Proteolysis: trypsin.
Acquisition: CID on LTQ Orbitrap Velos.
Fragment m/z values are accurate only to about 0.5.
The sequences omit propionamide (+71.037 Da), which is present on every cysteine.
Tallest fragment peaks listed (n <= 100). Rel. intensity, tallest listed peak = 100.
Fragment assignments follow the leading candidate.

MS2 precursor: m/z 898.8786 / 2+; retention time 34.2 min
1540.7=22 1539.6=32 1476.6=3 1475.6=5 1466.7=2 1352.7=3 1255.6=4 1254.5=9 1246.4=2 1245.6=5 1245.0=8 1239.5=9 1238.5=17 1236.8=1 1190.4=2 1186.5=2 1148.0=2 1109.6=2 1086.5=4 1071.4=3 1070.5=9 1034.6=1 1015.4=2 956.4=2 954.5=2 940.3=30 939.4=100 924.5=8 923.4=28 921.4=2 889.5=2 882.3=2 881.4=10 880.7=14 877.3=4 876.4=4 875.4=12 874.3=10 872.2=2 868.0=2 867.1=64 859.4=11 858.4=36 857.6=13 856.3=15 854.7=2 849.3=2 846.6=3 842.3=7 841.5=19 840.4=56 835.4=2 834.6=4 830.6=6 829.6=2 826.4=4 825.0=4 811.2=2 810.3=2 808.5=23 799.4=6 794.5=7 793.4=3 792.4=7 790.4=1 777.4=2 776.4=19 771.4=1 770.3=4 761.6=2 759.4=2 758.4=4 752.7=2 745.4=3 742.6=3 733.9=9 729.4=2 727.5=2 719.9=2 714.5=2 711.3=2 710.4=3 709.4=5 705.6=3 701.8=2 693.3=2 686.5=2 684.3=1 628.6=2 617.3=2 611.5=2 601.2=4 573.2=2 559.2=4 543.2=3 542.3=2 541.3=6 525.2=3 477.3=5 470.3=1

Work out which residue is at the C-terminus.
It is tyrosine (Y).

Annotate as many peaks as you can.
b_5-H2O = 541.3, b_5 = 559.2, b_7-H2O = 709.4, y_8 = 745.4, b_17++ = 808.5, b_8-H2O = 840.4, b_8-H2O isotope = 841.5, b_8 = 858.4, b_8 isotope = 859.4, y_10 = 939.4, y_10 isotope = 940.3, y_11 = 1070.5, y_11 isotope = 1071.4, y_13 = 1238.5, y_13 isotope = 1239.5, b_16-H2O = 1466.7, y_16 = 1539.6, y_16 isotope = 1540.7

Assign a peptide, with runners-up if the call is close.
EKPGM(ox)PAMPPGGGM(ox)GGMY
Assignment confidence: 0.85
Other contenders: EKPGM(ox)PAMPPGGGMGGM(ox)Y 0.05
The fragments leave the site open.

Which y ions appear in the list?
y8, y10, y11, y13 and y16.

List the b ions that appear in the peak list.
b5, b8 and b17.